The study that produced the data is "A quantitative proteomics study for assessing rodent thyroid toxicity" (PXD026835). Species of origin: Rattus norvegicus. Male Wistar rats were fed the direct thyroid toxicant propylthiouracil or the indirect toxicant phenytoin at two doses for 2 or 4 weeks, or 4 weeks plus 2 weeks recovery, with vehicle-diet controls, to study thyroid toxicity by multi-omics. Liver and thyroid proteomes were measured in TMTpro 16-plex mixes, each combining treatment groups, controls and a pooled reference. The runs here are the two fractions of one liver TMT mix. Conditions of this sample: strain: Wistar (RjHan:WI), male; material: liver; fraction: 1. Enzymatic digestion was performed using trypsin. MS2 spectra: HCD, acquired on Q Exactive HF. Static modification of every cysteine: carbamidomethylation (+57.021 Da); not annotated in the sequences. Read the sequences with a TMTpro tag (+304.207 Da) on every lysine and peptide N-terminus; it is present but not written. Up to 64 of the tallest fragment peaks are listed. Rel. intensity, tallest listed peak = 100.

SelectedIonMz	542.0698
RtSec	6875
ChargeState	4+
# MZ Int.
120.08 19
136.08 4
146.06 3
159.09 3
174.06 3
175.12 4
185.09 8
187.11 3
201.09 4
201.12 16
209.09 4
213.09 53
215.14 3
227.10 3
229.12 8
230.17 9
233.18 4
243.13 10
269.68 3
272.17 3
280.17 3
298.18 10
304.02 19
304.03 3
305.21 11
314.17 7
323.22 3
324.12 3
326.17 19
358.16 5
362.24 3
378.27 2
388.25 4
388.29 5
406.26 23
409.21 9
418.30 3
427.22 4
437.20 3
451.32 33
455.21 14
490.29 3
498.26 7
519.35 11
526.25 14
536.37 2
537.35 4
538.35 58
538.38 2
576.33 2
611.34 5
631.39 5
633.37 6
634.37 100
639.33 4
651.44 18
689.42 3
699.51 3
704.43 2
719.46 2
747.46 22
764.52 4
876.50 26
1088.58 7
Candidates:
1. TIDIEPDIEALLSK | 99%
Modified residues: only the fixed ones | Monoisotopic mass: 2164.2488 Da | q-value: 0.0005 | Source protein: Glutathione peroxidase 1 (Gpx1, P04041)
What each peak is:
ion	m/z
int PD-CO	185.09
int EA	201.09
int LS	201.12
int EP-H2O	209.09
int PD	213.09
int IE-CO	215.14
int EP	227.10
int ID	229.12
int IE	243.13
y2 2+	269.68
whole tag	305.21
int IEA	314.17
int PDI	326.17
int DIE	358.16
a1	378.27
b1	406.26
y1	451.32
int DIEP	455.21
b2	519.35
int PDIEA	526.25
y2	538.35
b3	634.37
int PDIEAL	639.33
y3	651.44
a4	719.46
b4	747.46
y4	764.52
b5	876.50
b7	1088.58